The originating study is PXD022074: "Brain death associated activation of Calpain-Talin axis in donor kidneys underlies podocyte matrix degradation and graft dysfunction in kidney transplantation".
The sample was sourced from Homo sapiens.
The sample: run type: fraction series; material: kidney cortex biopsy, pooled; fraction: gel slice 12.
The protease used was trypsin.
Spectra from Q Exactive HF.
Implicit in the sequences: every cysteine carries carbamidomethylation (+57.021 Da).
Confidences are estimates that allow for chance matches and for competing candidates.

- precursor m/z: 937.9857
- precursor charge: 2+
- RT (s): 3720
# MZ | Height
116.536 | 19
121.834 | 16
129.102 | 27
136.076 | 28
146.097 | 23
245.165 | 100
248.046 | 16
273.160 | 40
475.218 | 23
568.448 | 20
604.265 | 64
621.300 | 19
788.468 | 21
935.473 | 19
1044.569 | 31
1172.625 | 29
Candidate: [Delta:H(2)C(2)]-VFSDEVQQQAQLSTIR
Match confidence: 40%
Close rivals: another sequence or form, 60%
Matched peaks:
* 245.165 = a2
* 273.160 = b2
* 475.218 = b4
* 604.265 = b5
* 788.468 = y7
* 1044.569 = y9
* 1172.625 = y10